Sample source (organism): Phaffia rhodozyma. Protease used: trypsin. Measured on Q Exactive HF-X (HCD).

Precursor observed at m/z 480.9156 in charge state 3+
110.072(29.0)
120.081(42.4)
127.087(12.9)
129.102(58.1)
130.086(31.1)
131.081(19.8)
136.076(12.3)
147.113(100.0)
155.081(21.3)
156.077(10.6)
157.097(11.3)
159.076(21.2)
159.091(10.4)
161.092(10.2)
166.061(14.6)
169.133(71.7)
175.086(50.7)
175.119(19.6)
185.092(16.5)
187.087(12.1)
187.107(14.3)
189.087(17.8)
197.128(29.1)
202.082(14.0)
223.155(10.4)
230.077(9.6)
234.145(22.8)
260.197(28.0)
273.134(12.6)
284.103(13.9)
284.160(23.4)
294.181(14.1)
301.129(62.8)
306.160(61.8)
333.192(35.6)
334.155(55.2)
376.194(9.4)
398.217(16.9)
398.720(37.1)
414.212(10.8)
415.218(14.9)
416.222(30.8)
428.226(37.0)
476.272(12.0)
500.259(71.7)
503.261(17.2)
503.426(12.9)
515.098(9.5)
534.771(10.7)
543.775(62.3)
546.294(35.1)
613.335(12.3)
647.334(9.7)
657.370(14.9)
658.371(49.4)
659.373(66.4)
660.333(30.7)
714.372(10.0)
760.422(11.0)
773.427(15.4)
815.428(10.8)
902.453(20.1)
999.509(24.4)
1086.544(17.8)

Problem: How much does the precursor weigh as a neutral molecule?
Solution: 1439.725 Da, calculated as (m/z − 1.00728) × 3.

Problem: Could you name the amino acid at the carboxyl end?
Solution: K = lysine.

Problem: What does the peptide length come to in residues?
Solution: 14 residues in total.

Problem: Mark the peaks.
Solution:
- 110.072: imm. H
- 129.102: y1-18
- 130.086: y1-17
- 131.081: a2
- 147.113: y1
- 159.076: b2
- 260.197: y2
- 284.160: PVS internal
- 428.226: y12^3+
- 476.272: y4
- 500.259: y9^2+
- 534.771: y10-18^2+
- 543.775: y10^2+
- 613.335: y5
- 714.372: y6
- 815.428: y7
- 902.453: y8
- 999.509: y9
- 1086.544: y10

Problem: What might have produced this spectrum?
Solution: TGPVSPSTTHSELK 0.99